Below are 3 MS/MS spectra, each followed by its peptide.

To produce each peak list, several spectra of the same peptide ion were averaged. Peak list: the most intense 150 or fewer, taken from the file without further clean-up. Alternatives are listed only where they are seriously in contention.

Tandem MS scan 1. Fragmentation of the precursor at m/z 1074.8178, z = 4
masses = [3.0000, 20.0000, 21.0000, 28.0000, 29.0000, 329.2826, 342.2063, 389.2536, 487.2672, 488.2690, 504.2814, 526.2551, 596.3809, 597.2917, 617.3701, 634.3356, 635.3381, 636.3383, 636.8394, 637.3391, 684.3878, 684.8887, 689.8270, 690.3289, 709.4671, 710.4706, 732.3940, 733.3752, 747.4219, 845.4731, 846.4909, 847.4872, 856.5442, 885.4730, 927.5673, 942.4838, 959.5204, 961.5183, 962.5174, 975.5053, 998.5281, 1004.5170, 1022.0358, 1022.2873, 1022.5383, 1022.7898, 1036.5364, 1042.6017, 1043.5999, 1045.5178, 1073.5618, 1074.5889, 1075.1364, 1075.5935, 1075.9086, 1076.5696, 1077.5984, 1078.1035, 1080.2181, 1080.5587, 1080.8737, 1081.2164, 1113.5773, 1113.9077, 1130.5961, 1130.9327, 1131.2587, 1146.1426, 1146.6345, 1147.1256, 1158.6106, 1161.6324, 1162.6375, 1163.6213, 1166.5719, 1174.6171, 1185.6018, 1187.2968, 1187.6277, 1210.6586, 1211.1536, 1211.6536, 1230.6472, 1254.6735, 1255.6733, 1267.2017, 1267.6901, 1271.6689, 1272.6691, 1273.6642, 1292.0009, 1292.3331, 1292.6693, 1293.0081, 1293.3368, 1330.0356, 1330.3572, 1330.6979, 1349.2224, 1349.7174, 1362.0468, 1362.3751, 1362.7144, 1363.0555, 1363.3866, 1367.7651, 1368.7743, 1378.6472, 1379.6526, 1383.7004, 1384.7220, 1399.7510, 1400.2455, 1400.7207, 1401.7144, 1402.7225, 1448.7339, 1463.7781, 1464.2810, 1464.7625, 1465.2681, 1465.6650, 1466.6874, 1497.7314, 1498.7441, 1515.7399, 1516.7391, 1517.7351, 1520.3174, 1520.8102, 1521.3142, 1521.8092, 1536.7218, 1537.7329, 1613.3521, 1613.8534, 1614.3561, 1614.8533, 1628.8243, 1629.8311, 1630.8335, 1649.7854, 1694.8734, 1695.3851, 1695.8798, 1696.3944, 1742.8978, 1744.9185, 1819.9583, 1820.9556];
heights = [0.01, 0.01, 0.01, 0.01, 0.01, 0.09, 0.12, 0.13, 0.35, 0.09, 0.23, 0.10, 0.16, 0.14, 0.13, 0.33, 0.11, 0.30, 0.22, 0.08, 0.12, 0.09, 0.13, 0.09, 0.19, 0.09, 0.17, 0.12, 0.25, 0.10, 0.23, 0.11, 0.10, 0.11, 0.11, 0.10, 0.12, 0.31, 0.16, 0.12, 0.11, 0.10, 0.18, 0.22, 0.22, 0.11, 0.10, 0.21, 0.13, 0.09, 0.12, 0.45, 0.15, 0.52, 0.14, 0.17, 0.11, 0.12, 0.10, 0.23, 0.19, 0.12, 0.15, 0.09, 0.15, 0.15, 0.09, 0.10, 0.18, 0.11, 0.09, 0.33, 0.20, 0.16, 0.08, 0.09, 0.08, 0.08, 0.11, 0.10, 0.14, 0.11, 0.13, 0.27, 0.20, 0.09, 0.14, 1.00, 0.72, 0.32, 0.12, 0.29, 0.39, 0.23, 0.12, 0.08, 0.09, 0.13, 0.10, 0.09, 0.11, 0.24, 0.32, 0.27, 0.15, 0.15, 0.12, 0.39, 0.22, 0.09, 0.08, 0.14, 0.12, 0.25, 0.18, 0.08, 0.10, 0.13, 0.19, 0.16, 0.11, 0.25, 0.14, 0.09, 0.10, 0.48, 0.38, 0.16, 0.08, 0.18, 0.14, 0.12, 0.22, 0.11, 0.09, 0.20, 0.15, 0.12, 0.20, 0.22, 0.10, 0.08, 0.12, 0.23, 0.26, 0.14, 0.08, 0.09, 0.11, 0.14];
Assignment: LVPLGEEAVYWLETYLEHGRPWLLNGVSIDVLFPSQR (0.90)
PTMs: none
Backbone bonds with an ion: 16 of 36
Fragment ions: 487.2672 = y4 | 488.2690 = y4 iso1 | 526.2551 = int. PLGEE | 597.2917 = int. PLGEEA | 634.3356 = y5 | 635.3381 = y5 iso1 | 747.4219 = y6 | 846.4909 = y7 | 847.4872 = y7 iso1 | 961.5183 = y8 | 962.5174 = y8 iso1 | 1077.5984 = y19 2+ | 1078.1035 = y19 2+ iso1 | 1146.1426 = y20 2+ | 1146.6345 = y20 2+ iso1 | 1147.1256 = y20 2+ iso2 | 1161.6324 = y10 | 1162.6375 = y10 iso1 | 1163.6213 = y10 iso2 | 1210.6586 = y21 2+ | 1211.1536 = y21 2+ iso1 | 1211.6536 = y21 2+ iso2 | 1267.2017 = y22 2+ | 1267.6901 = y22 2+ iso1 | 1292.0009 = y33 3+ | 1292.3331 = y33 3+ iso1 | 1292.6693 = y33 3+ iso2 | 1293.0081 = y33 3+ iso3 | 1362.0468 = y35 3+ | 1362.3751 = y35 3+ iso1 | 1362.7144 = y35 3+ iso2 | 1363.0555 = y35 3+ iso3 | 1463.7781 = y25 2+ | 1464.2810 = y25 2+ iso1 | 1464.7625 = y25 2+ iso2 | 1465.2681 = y25 2+ iso3 | 1520.3174 = y26 2+ | 1520.8102 = y26 2+ iso1 | 1521.3142 = y26 2+ iso2 | 1521.8092 = y26 2+ iso3 | 1613.3521 = y27 2+ | 1613.8534 = y27 2+ iso1 | 1614.3561 = y27 2+ iso2 | 1614.8533 = y27 2+ iso3 | 1694.8734 = y28 2+ | 1695.3851 = y28 2+ iso1 | 1695.8798 = y28 2+ iso2 | 1696.3944 = y28 2+ iso3

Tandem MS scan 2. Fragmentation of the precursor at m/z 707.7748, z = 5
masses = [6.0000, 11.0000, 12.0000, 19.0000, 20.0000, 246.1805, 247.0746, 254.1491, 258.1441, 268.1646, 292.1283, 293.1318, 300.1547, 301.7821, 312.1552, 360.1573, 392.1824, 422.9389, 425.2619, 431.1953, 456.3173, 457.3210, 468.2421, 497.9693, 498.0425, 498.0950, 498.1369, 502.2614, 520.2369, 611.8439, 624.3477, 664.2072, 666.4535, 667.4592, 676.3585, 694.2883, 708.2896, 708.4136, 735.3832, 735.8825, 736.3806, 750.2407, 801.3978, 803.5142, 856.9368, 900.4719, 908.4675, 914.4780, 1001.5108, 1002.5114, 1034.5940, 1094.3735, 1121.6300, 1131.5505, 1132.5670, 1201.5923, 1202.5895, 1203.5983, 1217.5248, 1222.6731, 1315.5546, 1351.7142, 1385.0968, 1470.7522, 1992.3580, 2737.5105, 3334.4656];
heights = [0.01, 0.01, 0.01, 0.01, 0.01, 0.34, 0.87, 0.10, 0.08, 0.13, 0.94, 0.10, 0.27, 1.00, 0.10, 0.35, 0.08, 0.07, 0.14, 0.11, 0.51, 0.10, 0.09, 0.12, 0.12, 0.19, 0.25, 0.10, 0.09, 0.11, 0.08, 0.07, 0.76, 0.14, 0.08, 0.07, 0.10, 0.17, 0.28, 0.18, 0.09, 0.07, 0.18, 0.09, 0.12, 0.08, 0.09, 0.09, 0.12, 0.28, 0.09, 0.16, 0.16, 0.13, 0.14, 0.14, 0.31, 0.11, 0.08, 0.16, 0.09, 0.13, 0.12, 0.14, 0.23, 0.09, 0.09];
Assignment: MDLAINHLLDHNKPDVMLIETSGSSHPLPLVK (0.90)
PTMs: none
Backbone bonds with an ion: 12 of 31
Fragment ions: 246.1805 = y2 | 247.0746 = b2 | 300.1547 = int. DLA | 312.1552 = int. PDV | 360.1573 = b3 | 431.1953 = b4 | 456.3173 = y4 | 457.3210 = y4 iso1 | 611.8439 = y12 2+ | 666.4535 = y6 | 667.4592 = y6 iso1 | 676.3585 = y13 2+ | 803.5142 = y7 | 908.4675 = b8 | 1034.5940 = y10 | 1121.6300 = y11 | 1222.6731 = y12 | 1351.7142 = y13

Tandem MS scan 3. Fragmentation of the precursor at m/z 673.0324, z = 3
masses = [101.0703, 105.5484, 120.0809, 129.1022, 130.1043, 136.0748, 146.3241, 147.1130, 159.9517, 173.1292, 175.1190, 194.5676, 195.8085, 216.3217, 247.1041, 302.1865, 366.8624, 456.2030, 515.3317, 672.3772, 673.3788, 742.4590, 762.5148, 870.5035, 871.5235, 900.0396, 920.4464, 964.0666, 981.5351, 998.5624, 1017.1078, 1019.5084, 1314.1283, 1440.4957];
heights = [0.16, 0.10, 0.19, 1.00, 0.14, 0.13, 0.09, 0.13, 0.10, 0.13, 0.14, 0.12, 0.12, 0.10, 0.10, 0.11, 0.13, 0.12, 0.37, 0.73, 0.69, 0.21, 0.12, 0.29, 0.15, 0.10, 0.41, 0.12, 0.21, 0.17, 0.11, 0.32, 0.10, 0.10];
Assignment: LSEAREYAVQQNINILR (0.90)
PTMs: none
Backbone bonds with an ion: 6 of 16
Fragment ions: 101.0703 = Q immonium | 136.0748 = Y immonium | 173.1292 = a2 | 175.1190 = y1 | 515.3317 = y4 | 742.4590 = y6 | 870.5035 = y7 | 920.4464 = b8 | 981.5351 = y8-NH3 | 998.5624 = y8 | 1019.5084 = b9

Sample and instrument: Sample organism: Escherichia coli. The technique used to fragment the peptides was HCD.